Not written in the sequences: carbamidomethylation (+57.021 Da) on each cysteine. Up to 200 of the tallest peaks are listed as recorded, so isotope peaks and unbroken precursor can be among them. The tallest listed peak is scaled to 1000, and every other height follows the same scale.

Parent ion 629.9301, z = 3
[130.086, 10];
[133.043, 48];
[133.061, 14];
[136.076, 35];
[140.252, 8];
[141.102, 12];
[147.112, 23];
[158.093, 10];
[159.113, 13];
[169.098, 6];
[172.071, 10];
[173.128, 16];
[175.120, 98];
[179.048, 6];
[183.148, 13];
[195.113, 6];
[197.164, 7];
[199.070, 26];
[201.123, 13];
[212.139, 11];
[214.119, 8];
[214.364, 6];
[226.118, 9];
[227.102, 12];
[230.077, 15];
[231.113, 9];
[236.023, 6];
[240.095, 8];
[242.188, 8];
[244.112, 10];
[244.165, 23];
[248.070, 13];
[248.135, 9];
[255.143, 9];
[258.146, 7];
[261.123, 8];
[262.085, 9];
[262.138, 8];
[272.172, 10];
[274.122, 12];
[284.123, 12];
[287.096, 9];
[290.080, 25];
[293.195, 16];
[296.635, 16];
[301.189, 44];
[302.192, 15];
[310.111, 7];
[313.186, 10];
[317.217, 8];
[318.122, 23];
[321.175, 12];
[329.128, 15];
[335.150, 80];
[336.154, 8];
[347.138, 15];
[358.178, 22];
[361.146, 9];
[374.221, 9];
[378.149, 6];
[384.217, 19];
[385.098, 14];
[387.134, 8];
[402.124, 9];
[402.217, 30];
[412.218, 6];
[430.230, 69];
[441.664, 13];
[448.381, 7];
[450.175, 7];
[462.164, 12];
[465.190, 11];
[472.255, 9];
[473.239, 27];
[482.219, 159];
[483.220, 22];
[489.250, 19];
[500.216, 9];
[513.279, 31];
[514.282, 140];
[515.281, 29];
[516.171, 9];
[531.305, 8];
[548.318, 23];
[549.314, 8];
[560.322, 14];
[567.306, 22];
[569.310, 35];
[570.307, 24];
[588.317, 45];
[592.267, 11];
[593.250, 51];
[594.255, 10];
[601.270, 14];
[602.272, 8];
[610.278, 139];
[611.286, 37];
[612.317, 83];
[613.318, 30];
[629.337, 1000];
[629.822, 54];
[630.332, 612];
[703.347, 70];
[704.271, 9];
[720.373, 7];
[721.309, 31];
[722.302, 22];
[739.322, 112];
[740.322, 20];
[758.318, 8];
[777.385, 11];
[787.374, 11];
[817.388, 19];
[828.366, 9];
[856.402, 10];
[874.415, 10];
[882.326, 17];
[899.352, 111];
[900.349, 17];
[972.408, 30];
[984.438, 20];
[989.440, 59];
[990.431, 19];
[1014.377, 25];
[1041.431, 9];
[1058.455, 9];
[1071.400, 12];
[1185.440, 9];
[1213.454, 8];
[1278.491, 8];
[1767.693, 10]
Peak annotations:
mz,ion
175.120,y(1) +R
335.150,y(2) +C
482.219,y(3) +F
610.278,y(4) +Q
739.322,y(5) +E
899.352,y(6) +C
450.175,y(6)^2
1014.377,y(7) +D
1071.400,y(8) +G
1185.440,y(9) +N
242.188,b(2) +KL
402.217,b(3) +C
489.250,b(4) +S
588.317,b(5) +V
703.347,b(6) +D
817.388,b(7) +N
874.415,b(8) +G
989.440,b(9) +D
158.093,y(1)-NH3
318.122,y(2)-NH3
465.190,y(3)-NH3
592.267,y(4)-H2O
593.250,y(4)-NH3
721.309,y(5)-H2O
722.302,y(5)-NH3
882.326,y(6)-NH3
441.664,y(6)-NH3^2
856.402,b(8)-H2O
972.408,b(9)-NH3
374.221,a(3)
560.322,a(5)
172.071,int(NG)
230.077,int(DN)
248.070,int(CS)
262.085,int(CE-CO)
274.122,int(LC)
290.080,int(CE)
329.128,int(CSV-H2O)
347.138,int(CSV)
402.124,int(DNGD)
462.164,int(CSVD)
133.043,Imm-C(cam)
336.154,y(2)+i
483.220,y(3)+i
594.255,y(4)-NH3+i
611.286,y(4)+i
740.322,y(5)+i
900.349,y(6)+i
Sequences that fit:
1. KLCSVDNGDCEQFCR (confidence 99%)
PTMs: only the fixed ones
Molecular formula: C74H118N24O28S3
Matched intensity: 34%
Cleavages seen: 13 of 14
Stretches of unproven order: K1-L2

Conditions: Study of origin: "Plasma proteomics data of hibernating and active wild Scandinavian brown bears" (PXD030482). Sample source (organism): Ursus arctos arctos. Sample conditions: material: blood plasma (EDTA); extract: 50K MWCO filter permeate. The digesting enzyme was trypsin. The mass spectrometer used was Q Exactive HF, with HCD as the fragmentation method.